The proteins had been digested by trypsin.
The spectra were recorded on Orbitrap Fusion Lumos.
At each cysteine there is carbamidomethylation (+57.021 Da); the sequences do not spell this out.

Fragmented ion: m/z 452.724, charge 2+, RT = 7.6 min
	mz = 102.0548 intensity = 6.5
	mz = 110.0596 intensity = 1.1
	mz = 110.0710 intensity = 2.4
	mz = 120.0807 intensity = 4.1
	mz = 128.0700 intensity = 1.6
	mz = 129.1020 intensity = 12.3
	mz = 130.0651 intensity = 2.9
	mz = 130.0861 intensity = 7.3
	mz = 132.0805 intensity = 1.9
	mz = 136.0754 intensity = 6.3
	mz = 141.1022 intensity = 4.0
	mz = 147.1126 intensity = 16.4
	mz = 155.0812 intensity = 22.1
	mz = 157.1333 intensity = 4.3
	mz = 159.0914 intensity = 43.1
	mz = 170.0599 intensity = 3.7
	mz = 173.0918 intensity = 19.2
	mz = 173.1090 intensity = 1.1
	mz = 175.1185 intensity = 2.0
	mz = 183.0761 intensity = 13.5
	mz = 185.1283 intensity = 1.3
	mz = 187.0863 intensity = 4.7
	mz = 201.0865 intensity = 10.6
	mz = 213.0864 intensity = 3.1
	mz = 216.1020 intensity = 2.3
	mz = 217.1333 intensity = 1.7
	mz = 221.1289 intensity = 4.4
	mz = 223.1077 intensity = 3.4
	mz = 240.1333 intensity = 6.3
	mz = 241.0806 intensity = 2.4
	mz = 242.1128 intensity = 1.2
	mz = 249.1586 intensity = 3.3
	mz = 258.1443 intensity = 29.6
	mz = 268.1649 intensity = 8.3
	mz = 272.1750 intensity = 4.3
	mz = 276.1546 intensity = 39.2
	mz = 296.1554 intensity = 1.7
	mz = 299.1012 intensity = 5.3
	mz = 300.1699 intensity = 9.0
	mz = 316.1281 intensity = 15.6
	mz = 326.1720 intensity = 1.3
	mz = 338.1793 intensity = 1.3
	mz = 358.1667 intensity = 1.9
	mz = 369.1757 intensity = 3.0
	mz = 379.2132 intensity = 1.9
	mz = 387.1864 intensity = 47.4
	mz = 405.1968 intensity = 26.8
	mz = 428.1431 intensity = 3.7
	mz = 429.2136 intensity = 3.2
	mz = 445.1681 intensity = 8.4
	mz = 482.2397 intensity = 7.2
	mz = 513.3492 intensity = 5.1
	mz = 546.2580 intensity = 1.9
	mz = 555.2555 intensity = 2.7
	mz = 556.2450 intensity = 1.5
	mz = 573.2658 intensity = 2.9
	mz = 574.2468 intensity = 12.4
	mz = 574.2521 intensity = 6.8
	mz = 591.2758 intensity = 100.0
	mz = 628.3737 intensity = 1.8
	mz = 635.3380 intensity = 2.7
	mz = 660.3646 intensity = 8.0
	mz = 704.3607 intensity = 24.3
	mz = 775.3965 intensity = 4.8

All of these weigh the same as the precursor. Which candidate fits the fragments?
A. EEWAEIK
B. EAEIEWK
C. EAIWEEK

It is C, EAIWEEK. b and y ion matches: 3 for A, 4 for B and 7 for C.

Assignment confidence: 0.99
Identified fragments:
y4	591.2758
y3-H2O	387.1864
imm(W)	159.0914
y2	276.1546
y2-H2O	258.1443
y3	405.1968
y5	704.3607
a2	173.0918
y1	147.1126
int. WE	316.1281
b2-H2O	183.0761
y1-H2O	129.1020
b2	201.0865
int. IW	300.1699
int. WEE	445.1681
y1-NH3	130.0861
b4-H2O	482.2397
y4-NH3	574.2521
a1	102.0548
y6	775.3965
int. AI-CO	157.1333
int. IW-CO	272.1750
int. IWE	429.2136
y4-H2O	573.2658
int. AI	185.1283